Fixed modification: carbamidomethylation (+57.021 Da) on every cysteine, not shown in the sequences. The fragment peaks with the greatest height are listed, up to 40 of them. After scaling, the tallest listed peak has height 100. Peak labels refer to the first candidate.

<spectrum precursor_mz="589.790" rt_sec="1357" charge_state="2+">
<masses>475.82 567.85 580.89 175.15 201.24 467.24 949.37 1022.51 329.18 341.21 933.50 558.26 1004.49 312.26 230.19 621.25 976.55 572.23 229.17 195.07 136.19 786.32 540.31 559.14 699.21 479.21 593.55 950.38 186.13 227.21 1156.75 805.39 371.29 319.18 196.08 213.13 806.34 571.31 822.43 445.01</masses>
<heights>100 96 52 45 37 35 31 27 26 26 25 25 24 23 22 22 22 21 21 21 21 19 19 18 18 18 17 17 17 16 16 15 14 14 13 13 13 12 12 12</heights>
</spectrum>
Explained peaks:
475.82	y9++
580.89	precursor-H2O++
175.15	y1
201.24	a2
329.18	y3 or a3
933.50	y9-NH3
558.26	y6
1004.49	b10
312.26	y3-NH3
621.25	b5
229.17	b2
540.31	y6-H2O or y10++
805.39	y8-NH3
822.43	y8
Call: VEQIEAGTPGR plus a sodium ion in place of a proton (+21.982 Da), site not determined (90%)
Neutral mass: 1177.565 Da

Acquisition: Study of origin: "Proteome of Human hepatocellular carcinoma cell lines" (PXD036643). Sample: Homo sapiens. Experimental condition: run type: fraction series; strain: HCCLM3; material: cultured cells; health: hepatocellular carcinoma; medium: DMEM with 10% fetal bovine serum; extract: whole-cell lysate tryptic peptides, high-pH reversed-phase fractionated; fraction: 1. Protease used: trypsin. Fragmentation was carried out by HCD, with Q Exactive HF as the instrument. Fragment tolerance: 0.5 m/z.